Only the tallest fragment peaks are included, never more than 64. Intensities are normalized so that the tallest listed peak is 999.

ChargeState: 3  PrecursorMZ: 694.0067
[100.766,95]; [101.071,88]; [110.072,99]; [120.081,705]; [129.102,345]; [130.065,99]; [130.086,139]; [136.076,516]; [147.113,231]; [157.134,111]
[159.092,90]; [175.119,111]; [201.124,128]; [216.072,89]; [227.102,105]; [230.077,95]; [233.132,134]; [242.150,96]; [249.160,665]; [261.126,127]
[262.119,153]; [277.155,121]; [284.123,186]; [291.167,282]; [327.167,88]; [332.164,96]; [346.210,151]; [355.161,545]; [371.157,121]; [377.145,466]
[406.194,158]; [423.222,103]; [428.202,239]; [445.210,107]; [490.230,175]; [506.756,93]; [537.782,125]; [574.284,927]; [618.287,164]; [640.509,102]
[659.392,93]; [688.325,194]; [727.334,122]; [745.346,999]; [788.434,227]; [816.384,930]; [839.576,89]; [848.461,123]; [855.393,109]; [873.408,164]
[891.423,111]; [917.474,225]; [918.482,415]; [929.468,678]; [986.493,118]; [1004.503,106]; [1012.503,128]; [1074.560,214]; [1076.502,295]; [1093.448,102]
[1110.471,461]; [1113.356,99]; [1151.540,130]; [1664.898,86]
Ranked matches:
1. FNDLQATTLM(+15.99)LAGNPADSGK 99%
Mods: oxidation on M10
Calculated monoisotopic mass: 2078.9943 Da
Precursor error: +1.9 ppm
Intensity explained: 59%
Cleavages seen: 14 of 19
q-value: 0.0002
Protein: ESX-3 secretion system protein EccC3 (eccC3, P9WNA9)
Residues: 1262-1281
Neutral mass: 2078.998 Da
Annotated peaks: 745.346 is y(8) | 816.384 is y(9) | 574.284 is y(6) | 120.081 is immonium F | 929.468 is y(10) | 377.145 is b(3) | 129.102 is y(1)-18 | 1076.502 is y(11) | 291.167 is y(3) | 147.113 is y(1) | 688.325 is y(7) | 284.123 is PAD internal | 490.230 is b(4) | 873.408 is b(8)-18 | 618.287 is b(5) | 406.194 is y(4) | 262.119 is b(2) | 130.086 is y(1)-17 | 233.132 is LM(+15.99)-28 internal | 1151.540 is b(10) | 1012.503 is y(11)-64 | 261.126 is LM(+15.99) internal | 727.334 is y(8)-18 | 371.157 is PADS internal | 986.493 is b(9)-18 | 891.423 is b(8) | 1004.503 is b(9) | 332.164 is M(+15.99)LA internal | 242.150 is LQ internal | 230.077 is ND internal | 101.071 is immonium Q

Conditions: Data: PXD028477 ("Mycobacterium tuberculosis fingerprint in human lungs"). The study's record names Homo sapiens and Mycobacterium tuberculosis H37Rv. Recorded for this sample: material: exhaled breath condensate; extract: total protein, trypsin digest. The digestion used trypsin. The peptides were measured on Q Exactive HF-X.